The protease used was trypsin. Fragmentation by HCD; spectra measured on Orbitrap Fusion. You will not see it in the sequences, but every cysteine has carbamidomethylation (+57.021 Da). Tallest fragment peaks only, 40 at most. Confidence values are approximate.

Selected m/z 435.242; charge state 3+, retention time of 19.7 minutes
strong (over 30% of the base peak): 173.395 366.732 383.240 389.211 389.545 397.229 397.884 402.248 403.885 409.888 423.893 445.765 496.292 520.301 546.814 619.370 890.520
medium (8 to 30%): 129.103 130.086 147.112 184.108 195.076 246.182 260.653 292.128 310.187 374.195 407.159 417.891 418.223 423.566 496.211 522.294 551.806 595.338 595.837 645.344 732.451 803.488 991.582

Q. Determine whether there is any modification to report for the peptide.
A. None to report.

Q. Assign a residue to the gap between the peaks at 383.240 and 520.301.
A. Observed 137.061, residue mass 137.059, matched to histidine (H).

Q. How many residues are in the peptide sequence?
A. 12 amino acid residues.

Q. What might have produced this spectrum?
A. NPTTSAIVHHVK
Confidence: 0.99

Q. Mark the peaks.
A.
| m/z | ion |
|---|---|
| 129.103 | y1-18 |
| 130.086 | y1-17 |
| 147.112 | y1 |
| 184.108 | a2 |
| 195.076 | b2-17 |
| 246.182 | y2 |
| 260.653 | y4(2+) |
| 310.187 | y5(2+) |
| 366.732 | y6(2+) |
| 374.195 | int. VHH |
| 383.240 | y3 |
| 397.229 | y11(3+) |
| 402.248 | y7(2+) |
| 445.765 | y8(2+) |
| 496.292 | y9(2+) |
| 520.301 | y4 |
| 546.814 | y10(2+) |
| 595.338 | y11(2+) |
| 595.837 | y11(2+) isotope |
| 619.370 | y5 |
| 732.451 | y6 |
| 803.488 | y7 |
| 890.520 | y8 |
| 991.582 | y9 |